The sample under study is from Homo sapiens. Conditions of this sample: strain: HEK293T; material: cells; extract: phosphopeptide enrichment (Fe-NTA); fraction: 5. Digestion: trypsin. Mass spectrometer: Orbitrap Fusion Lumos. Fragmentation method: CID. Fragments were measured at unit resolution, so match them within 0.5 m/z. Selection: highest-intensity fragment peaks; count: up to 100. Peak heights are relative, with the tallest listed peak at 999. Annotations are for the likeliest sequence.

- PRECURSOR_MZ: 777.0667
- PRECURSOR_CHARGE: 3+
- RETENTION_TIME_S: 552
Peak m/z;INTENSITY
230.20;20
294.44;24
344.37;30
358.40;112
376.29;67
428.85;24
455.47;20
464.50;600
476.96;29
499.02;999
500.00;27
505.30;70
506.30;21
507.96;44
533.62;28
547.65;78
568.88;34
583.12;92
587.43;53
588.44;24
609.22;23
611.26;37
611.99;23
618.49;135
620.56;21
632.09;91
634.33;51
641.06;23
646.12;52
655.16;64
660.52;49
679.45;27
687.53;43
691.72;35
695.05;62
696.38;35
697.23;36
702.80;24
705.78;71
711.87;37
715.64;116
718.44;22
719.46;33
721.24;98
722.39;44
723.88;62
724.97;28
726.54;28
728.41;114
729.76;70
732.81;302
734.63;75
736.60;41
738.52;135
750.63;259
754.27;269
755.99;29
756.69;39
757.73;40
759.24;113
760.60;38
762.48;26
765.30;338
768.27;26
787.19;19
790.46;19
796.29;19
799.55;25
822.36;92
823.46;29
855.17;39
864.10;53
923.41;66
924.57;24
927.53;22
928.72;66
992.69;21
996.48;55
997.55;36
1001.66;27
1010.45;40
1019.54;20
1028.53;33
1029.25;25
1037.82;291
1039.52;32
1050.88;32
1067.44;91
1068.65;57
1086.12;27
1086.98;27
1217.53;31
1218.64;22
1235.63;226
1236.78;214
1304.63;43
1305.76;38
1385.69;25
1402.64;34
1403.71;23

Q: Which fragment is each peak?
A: 376.29 [y1 +K[+229.1629]] | 505.30 [y2 +E] | 634.33 [y3 +E] | 721.24 [y4 +S] | 822.36 [y5 +T] | 923.41 [y6 +T] | 1010.45 [y7 +S] | 1067.44 [y8 +G] | 1235.63 [y10 +PA] | 618.49 [y10 2+] | 1402.64 [y11 +S[+79.9663]] | 759.24 [y12 2+ +D] | 587.43 [b1 +[+229.1629]-K[+229.1629]] | 715.64 [b2 +Q] | 358.40 [b2 2+] | 927.53 [b4 +PD] | 464.50 [b4 2+] | 632.09 [b7 2+ +S[+79.9663]PA] | 754.27 [b10 2+ +GST] | 1304.63 [y11-H3PO4] | 996.48 [b5-H3PO4] | 499.02 [b5-H3PO4 2+] | 583.12 [b7-H3PO4 2+] | 611.26 [b8-H3PO4 2+] | 755.99 [b11-H3PO4 2+] | 864.10 [b13-H3PO4 2+] | 687.53 [a2] | 750.63 [y12-H2O 2+ or y12-NH3 2+] | 506.30 [y2 isotope] | 588.44 [b1 isotope] | 722.39 [y4 isotope] | 823.46 [y5 isotope] | 924.57 [y6 isotope] | 997.55 [b5-H3PO4 isotope] | 1236.78 [y10 isotope] | 1305.76 [y11-H3PO4 isotope] | 1403.71 [y11 isotope]

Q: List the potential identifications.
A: [+229.1629]-K[+229.1629]QPDS[+79.9663]PAGSTTSEEK[+229.1629], very strong